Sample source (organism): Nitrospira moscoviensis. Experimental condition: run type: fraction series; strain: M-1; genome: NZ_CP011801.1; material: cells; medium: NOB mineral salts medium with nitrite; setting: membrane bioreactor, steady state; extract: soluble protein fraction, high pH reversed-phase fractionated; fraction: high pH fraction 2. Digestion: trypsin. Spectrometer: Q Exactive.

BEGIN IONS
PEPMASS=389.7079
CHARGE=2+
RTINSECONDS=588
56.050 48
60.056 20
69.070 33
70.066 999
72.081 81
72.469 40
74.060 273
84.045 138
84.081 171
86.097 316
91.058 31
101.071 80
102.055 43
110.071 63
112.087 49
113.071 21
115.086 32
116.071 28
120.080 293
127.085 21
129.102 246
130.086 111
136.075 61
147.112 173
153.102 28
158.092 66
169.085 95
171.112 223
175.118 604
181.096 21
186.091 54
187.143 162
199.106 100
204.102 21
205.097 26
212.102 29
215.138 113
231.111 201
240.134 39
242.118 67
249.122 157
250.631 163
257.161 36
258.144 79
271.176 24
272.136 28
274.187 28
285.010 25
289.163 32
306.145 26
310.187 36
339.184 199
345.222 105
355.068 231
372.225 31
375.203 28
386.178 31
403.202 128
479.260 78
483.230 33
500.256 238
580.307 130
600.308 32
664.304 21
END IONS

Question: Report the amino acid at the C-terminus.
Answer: Residue: lysine (K).

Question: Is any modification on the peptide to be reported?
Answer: None.

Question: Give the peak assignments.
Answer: imm P 70.066; a1 74.060; imm Q-NH3 84.045; imm K-NH3 84.081; imm Q 101.071; imm F 120.080; y1-H2O 129.102; y1-NH3 130.086; y1 147.112; a2 171.112; b2-H2O 181.096; b2 199.106; y4^2 240.134; y2-H2O 257.161; y2-NH3 258.144; int(TGF) 306.145; y6^2 339.184; y4 479.260; y5 580.307

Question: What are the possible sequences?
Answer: TPTGFQK
Confidence: 98%

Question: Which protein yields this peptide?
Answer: Uncharacterized protein (NITMOv2_3123, A0A0K2GFZ0), residues 149 to 155.

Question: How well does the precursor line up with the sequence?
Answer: With a calculated m/z of 389.7083, the error comes to -1.1 ppm.